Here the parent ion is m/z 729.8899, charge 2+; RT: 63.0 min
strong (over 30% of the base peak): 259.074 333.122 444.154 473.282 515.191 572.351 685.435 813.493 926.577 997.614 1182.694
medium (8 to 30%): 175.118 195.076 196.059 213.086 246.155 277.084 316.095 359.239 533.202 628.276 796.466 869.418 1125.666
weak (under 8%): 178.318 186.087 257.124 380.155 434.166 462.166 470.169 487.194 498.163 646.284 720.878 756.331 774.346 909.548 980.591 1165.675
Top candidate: EM(+15.99)GQALQLVNIAR, probability 99%
Chemical formula: C61H107N19O20S
Precursor error: -0.5 ppm
Cleavages seen: 11 of 12
Measured neutral mass: 1457.765 Da
Residues the ladder does not order: E1-M2
Ion assignments:
813.493 → y7
926.577 → y8
997.614 → y9
515.191 → b5-H2O
685.435 → y6
1182.694 → y11
473.282 → y4
572.351 → y5
259.074 → b2-H2O
444.154 → b4-H2O
333.122 → int. M(+15.99)GQ
246.155 → y2
628.276 → b6-H2O
277.084 → b2
869.418 → b8-H2O
175.118 → y1
359.239 → y3
796.466 → y7-NH3
316.095 → b3-H2O
213.086 → b2-CH4SO
533.202 → b5
1125.666 → y10
646.284 → b6
756.331 → b7-H2O
1165.675 → y11-NH3
720.878 → precursor-H2O++
257.124 → int. GQA
462.166 → b4
186.087 → int. GQ
980.591 → y9-NH3
909.548 → y8-NH3
774.346 → b7

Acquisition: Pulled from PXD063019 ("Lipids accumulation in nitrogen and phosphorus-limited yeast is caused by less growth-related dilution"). The study's record names Yarrowia lipolytica and Rhodotorula toruloides. The protein sample was treated with trypsin for digestion. Spectra were acquired by HCD fragmentation.